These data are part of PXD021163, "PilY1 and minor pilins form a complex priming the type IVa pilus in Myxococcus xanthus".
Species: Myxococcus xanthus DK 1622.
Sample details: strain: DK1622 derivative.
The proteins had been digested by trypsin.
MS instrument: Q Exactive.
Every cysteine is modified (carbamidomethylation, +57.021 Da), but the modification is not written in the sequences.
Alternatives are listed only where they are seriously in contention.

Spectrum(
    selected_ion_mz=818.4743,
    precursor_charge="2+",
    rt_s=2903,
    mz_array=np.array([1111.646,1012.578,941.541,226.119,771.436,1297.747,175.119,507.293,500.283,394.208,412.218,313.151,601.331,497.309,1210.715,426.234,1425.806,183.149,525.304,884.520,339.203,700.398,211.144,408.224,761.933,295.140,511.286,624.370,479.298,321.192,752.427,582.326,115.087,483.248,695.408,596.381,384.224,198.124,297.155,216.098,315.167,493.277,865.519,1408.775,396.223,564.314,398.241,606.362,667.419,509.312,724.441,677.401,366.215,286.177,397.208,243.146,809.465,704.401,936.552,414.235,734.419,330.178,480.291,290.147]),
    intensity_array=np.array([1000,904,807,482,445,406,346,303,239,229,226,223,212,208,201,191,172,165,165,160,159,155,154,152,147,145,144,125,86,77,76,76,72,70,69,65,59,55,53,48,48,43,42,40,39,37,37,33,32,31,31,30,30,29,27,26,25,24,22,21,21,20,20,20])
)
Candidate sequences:
#1 LPQSVVAGIAVTPLDR [0.99]
Mods: none
Precursor mass error: -0.9 ppm
Order not shown by the fragments: P13-L14
Explained peaks: 175.119 [y1] | 183.149 [a2] | 198.124 [int PQ-28] | 211.144 [b2] | 216.098 [int QS] | 226.119 [int PQ] | 286.177 [int SVV] | 290.147 [y2] | 295.140 [int PQS-18] | 297.155 [int QSV-18] | 313.151 [int PQS] | 315.167 [int QSV] | 321.192 [b3-18] | 339.203 [b3] | 398.241 [a4] | 408.224 [b4-18] | 412.218 [int PQSV] | 414.235 [int QSVV] | 426.234 [b4] | 497.309 [a5] | 500.283 [y4] | 507.293 [b5-18] | 511.286 [int PQSVV] | 525.304 [b5] | 582.326 [int PQSVVA] | 601.331 [y5] | 606.362 [b6-18] | 624.370 [b6] | 677.401 [b7-18] | 695.408 [b7] | 700.398 [y6] | 704.401 [y14-18^2] | 734.419 [b8-18] | 752.427 [b8] | 761.933 [y15^2] | 771.436 [y7] | 809.465 [precursor-18^2] | 865.519 [b9] | 884.520 [y8] | 936.552 [b10] | 941.541 [y9] | 1012.578 [y10] | 1111.646 [y11] | 1210.715 [y12] | 1297.747 [y13] | 1408.775 [y14-17] | 1425.806 [y14]